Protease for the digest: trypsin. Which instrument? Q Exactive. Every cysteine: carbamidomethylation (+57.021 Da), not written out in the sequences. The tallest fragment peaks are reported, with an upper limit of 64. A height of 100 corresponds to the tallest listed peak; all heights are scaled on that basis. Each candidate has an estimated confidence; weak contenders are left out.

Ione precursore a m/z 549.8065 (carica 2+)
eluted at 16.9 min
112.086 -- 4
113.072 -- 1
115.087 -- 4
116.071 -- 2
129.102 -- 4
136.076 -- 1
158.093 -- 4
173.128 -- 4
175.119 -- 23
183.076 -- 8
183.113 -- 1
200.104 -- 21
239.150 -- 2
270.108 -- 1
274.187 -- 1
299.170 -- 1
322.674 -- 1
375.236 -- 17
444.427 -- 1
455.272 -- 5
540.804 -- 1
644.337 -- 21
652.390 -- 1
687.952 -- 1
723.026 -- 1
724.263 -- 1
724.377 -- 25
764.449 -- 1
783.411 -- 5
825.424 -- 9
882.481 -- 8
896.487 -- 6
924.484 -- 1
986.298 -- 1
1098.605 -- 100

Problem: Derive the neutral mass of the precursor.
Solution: 1097.598 Da, the result of (m/z minus 1.00728) times 2.

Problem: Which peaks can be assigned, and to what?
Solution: 112.09 -> imm R-NH3, 158.09 -> y1-NH3, 175.12 -> y1, 183.08 -> b2-NH3, 200.10 -> b2, 270.11 -> int. PGD, 274.19 -> y2, 299.17 -> b3, 322.67 -> y6++, 375.24 -> y3, 455.27 -> b4, 540.80 -> precursor-H2O++, 644.34 -> y6, 724.38 -> b7, 783.41 -> y7-NH3, 825.42 -> b8, 882.48 -> y8-NH3, 924.48 -> b9, 1098.61 -> precursor

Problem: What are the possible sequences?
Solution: AQVRPGDTVR (0.99)

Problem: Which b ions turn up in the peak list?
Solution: b2, b3, b4, b7, b8 and b9.

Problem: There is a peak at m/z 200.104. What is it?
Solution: The ion at m/z 200.104 is b2, corresponding to the first 2 residues (AQ), charge 1+.